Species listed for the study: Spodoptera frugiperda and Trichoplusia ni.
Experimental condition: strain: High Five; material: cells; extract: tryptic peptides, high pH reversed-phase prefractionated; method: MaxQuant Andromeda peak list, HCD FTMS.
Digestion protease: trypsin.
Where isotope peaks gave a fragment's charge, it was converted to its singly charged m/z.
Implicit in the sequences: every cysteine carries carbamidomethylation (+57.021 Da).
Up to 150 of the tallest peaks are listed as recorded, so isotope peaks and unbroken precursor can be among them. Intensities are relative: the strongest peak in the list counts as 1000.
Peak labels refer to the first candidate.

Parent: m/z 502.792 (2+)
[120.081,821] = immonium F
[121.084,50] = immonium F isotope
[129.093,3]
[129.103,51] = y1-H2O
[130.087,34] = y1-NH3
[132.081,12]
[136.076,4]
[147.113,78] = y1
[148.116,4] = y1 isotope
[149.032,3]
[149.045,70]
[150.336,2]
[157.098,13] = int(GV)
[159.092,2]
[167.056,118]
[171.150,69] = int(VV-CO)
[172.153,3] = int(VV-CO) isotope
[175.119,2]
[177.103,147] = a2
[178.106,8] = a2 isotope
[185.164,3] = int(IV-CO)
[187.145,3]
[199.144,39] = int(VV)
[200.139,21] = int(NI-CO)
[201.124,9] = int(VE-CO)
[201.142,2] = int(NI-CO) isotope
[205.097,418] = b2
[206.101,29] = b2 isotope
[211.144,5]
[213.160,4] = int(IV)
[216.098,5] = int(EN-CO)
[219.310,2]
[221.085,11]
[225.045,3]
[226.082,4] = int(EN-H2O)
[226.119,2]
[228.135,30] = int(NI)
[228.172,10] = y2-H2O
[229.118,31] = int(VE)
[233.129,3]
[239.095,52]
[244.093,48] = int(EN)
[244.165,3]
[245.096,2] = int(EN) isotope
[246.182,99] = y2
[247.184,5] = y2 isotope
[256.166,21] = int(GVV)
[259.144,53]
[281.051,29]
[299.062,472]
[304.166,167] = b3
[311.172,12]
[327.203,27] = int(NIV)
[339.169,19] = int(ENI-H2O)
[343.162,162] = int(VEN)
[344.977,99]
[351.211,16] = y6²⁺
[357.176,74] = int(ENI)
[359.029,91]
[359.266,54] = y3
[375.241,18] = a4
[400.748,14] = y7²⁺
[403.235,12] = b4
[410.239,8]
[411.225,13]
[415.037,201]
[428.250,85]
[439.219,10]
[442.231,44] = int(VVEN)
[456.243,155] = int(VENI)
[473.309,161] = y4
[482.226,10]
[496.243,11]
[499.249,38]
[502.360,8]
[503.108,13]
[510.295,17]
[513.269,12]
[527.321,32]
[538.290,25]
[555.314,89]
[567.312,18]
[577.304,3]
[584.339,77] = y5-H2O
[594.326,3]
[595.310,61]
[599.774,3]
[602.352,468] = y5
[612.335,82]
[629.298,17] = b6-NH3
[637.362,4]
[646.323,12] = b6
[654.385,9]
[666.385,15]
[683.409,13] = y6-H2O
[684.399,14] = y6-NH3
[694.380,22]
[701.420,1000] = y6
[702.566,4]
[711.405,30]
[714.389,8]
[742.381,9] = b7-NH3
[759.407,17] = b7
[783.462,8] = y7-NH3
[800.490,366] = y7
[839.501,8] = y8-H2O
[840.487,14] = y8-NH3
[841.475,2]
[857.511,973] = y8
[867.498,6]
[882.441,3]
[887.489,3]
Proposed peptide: FGVVENIVK, secure, 99%
PTMs: none; Chemical formula: C47H77N11O13; Calculated mass: 1003.5702 Da; Bonds covered: 8 of 8; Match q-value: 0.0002; Neutral mass: 1003.569 Da; Residues the ladder does not order: none